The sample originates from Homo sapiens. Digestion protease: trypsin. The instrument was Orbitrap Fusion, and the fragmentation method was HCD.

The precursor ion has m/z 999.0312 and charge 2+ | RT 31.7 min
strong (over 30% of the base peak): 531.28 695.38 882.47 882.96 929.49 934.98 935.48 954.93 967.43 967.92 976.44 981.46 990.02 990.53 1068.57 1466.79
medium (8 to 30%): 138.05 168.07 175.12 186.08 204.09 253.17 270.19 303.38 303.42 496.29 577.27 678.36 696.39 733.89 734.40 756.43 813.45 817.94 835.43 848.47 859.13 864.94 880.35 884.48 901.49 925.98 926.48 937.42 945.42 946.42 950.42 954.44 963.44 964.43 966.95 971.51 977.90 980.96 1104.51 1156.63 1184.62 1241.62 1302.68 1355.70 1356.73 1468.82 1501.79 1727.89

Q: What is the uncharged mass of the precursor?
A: First m/z − 1.00728, then × 2: 1996.048 Da.

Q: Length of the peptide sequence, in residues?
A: Residues: 19.

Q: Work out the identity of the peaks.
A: {"531.28": "y5", "756.43": "y7 +PK", "813.45": "y8 +G", "884.48": "y9 +A", "971.51": "y10 +S", "1068.57": "y11 +P", "1302.68": "y13 +PH", "270.19": "b2 +LR", "496.29": "b4 +PE", "695.38": "b6 +AQ", "929.49": "b8 +PH", "1184.62": "b11 +PSA", "1466.79": "b14 +GPK", "733.89": "b14 2+", "817.94": "b16 2+ +PA", "882.47": "b17 2+ +E", "925.98": "b18 2+ +S", "253.17": "b2-NH3", "678.36": "b6-NH3", "901.49": "a8", "1156.63": "a11", "990.02": "prec-H2O 2+", "990.53": "prec-NH3 2+", "734.40": "b14 2+ iso1", "882.96": "b17 2+ iso1", "926.48": "b18 2+ iso1"}

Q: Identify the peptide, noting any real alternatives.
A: LRPEAQPHPSAGPKPAESK
Confidence in the match: 99%
Next best: nothing close

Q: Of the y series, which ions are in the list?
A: y5, y7, y8, y9, y10, y11 and y13.

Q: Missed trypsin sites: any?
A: No.